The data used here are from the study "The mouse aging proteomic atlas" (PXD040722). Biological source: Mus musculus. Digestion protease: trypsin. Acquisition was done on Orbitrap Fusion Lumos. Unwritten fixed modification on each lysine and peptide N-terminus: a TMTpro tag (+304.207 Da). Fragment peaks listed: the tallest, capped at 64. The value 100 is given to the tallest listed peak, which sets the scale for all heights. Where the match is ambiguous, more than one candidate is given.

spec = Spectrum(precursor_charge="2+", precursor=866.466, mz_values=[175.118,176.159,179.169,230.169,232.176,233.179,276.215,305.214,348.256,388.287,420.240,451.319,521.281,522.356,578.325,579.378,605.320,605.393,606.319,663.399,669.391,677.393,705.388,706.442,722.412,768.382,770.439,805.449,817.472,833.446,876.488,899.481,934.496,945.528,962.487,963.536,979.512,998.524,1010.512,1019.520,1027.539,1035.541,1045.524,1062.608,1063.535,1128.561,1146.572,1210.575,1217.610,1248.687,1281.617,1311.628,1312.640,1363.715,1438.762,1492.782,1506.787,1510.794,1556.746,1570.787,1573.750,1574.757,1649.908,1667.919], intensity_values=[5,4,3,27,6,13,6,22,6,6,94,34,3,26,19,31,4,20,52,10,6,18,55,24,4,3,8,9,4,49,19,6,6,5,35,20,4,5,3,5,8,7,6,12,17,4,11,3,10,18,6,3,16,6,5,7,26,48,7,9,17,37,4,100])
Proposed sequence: DWVQETM[+15.9949]AK [near certain, 99%]
Modifications: oxidation on M7
Molecular formula: C64[13C]14H124N14[15N]4O23S
Monoisotopic mass: 1730.9159 Da
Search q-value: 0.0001
From protein: Haptoglobin (Hp, Q61646)
Location: 338-346
Species: Mus musculus
Matched peaks: y1 = 451.319; y2 = 522.356; y3 = 669.391; y4 = 770.439; y5 = 899.481; y6 = 1027.539; b1 = 420.240; b2 = 606.319; b3 = 705.388; b4 = 833.446; b5 = 962.487; b6 = 1063.535; b7 = 1210.575; b8 = 1281.617; y3-CH4SO = 605.393; y4-CH4SO = 706.442; y6-CH4SO = 963.536; y6-NH3 = 1010.512; y7-CH4SO = 1062.608; y8-CH4SO = 1248.687; b6-H2O = 1045.524; b7-CH4SO = 1146.572; b8-CH4SO = 1217.610; a2 = 578.325; a3 = 677.393; a4 = 805.449; a5 = 934.496; a6 = 1035.541; cleaved tag = 305.214